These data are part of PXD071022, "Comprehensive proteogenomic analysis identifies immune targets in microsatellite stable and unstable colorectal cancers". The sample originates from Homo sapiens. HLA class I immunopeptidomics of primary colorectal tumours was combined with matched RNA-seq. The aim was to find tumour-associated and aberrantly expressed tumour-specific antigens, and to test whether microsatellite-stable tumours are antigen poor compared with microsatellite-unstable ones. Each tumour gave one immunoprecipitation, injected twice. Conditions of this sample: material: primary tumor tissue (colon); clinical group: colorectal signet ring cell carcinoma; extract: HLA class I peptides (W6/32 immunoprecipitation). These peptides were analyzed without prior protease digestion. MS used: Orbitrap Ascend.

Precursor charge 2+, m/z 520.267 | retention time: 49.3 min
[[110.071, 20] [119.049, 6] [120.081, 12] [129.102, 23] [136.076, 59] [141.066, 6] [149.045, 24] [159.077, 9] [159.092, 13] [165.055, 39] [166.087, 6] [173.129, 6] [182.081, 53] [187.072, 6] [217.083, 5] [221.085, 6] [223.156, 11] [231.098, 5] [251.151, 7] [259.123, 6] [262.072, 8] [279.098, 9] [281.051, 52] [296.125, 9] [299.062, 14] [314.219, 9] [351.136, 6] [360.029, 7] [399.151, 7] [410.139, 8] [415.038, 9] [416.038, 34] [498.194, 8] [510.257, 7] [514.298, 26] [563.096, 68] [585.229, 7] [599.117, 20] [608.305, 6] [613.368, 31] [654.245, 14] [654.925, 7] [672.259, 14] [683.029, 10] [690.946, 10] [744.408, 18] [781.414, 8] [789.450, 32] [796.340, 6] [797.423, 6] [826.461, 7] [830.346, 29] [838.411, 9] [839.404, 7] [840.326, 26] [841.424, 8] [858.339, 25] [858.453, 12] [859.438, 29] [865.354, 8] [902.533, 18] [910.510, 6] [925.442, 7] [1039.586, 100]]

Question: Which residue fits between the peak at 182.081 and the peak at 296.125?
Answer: It works out to 114.044, which fits asparagine (N) (residue mass 114.043).

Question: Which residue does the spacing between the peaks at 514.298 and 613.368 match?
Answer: Gap 99.070: valine (V), residue mass 99.068.

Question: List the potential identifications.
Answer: KATNVVMNY
Posterior probability: 99%

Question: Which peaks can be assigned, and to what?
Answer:
182.08 y1 +Y
296.13 y2 +N
514.30 b5
613.37 b6 +V
744.41 b7 +M
858.45 b8 +N
279.10 y2-NH3
410.14 y3-NH3
841.42 b8-NH3
136.08 immonium Y

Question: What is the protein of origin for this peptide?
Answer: Clathrin interactor 1 (CLINT1, Q14677), residues 13 to 21.